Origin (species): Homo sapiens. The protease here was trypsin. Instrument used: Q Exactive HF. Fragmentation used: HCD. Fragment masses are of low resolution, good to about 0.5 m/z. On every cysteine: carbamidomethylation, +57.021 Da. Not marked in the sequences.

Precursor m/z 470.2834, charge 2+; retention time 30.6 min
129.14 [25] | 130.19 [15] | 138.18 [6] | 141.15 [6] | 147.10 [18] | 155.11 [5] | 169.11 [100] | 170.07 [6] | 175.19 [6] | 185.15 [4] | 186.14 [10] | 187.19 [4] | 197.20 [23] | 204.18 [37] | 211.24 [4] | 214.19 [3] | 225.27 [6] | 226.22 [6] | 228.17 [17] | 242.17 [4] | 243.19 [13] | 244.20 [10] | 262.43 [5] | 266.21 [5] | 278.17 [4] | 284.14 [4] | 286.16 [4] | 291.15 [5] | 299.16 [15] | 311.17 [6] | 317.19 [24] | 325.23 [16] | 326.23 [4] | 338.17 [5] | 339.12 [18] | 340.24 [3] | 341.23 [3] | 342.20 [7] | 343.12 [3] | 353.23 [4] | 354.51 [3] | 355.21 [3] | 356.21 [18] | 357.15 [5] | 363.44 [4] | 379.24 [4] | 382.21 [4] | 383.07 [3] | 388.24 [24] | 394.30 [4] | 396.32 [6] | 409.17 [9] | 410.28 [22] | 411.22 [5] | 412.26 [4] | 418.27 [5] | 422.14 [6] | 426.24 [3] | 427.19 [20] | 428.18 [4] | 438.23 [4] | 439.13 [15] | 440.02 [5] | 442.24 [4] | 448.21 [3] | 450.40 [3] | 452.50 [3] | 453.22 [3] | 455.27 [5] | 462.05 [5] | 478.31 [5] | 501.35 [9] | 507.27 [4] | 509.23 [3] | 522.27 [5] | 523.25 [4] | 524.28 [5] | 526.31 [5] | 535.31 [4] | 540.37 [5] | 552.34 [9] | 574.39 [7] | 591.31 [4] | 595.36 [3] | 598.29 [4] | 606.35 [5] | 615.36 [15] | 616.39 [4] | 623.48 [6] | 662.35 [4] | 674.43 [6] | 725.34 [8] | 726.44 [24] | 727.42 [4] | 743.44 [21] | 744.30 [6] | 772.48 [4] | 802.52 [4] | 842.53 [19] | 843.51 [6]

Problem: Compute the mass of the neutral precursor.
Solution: The neutral mass is 938.552 Da, from (m/z − 1.00728) × 2.

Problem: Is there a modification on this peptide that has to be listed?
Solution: The answer is no.

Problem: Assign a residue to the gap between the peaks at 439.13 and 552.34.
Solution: Gap of 113.21 observed, consistent with residue mass 113.08 for leucine or isoleucine (L/I).

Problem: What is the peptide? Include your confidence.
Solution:
1. PVQNLALGK | 99%

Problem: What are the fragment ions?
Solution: y1-H2O at 129.14, y1 at 147.10, a2 at 169.11, y2-H2O at 186.14, b2 at 197.20, y2 at 204.18, y3-H2O at 299.16, y3 at 317.19, b3 at 325.23, y4 at 388.24, b4 at 439.13, b4 M+1 at 440.02, y5 at 501.35, b5-NH3 at 535.31, b5 at 552.34, b6-NH3 at 606.35, y6 at 615.36, y6 M+1 at 616.39, y7-NH3 at 726.44, y7-NH3 M+1 at 727.42, y7 at 743.44, y7 M+1 at 744.30, y8 at 842.53, y8 M+1 at 843.51